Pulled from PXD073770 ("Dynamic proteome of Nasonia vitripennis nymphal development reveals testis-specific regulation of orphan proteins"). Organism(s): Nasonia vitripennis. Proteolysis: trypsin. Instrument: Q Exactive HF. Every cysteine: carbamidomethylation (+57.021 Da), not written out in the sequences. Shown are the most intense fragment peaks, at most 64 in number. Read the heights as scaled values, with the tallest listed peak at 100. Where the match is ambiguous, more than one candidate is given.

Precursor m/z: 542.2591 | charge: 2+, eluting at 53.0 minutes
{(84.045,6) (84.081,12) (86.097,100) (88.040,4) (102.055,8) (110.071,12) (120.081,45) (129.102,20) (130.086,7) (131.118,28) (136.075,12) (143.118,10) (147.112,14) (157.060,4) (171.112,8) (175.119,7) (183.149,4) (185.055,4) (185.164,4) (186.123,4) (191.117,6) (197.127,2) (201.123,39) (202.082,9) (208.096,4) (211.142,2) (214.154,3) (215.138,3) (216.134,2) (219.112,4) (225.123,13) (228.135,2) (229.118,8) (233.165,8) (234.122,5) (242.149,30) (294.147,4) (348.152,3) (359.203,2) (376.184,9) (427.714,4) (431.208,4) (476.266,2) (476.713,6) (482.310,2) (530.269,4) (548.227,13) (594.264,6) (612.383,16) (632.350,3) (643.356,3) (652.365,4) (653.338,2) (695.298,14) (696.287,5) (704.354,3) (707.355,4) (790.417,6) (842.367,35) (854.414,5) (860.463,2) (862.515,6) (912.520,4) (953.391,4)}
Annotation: 147.112 y1 | 376.184 y3 | 548.227 y5 | 695.298 y6 | 348.152 y6 2+ | 842.367 y7 | 242.149 b2 | 129.102 y1-H2O | 130.086 y1-NH3 | 953.391 y8-NH3 | 476.713 y8-H2O 2+ | 225.123 b2-NH3 | 214.154 a2 | 84.045 imm(Q-NH3) | 84.081 imm(K-NH3) | 86.097 imm(L/I) | 88.040 imm(D) | 120.081 imm(F)
Sequence: LQFFGDNDK [0.99]
Elemental formula: C49H70N12O16
Calculated mass: 1082.5033 Da
Mass error: +0.3 ppm
Backbone bonds with an ion: 5 of 8
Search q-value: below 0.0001
Protein: Bifunctional glutamate/proline--tRNA ligase (A0A7M7QFY7)
Protein positions: 46-54
Species: Nasonia vitripennis
Observed mass: 1082.504 Da